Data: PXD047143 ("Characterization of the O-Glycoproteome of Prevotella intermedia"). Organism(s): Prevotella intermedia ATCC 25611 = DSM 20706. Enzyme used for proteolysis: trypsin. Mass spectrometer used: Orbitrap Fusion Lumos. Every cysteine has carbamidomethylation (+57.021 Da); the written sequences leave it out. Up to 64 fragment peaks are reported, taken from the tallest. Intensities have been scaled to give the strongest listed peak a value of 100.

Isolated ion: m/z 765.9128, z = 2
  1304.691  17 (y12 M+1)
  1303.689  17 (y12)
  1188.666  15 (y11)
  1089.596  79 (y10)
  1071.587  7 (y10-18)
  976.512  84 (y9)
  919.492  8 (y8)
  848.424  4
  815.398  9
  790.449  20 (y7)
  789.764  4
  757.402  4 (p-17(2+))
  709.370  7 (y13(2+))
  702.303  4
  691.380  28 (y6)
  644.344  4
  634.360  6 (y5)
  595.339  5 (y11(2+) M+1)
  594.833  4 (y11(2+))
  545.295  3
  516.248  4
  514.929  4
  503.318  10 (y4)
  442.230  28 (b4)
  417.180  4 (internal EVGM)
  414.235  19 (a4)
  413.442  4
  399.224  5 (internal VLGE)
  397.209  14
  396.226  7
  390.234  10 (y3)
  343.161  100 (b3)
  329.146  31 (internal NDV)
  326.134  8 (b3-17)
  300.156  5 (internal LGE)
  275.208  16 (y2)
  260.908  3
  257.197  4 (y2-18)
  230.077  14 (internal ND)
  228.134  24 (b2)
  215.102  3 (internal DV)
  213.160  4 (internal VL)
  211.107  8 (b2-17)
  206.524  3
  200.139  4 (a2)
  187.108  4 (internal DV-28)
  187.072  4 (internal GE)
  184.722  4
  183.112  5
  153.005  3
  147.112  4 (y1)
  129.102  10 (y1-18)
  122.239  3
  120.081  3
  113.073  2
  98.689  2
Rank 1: INDVLGEVGMLDKK
Confidence in the match: 0.99
PTMs: none
Share of listed intensity explained: 87%
Cleavages seen: 13 of 13
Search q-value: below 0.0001
Order taken from the database: none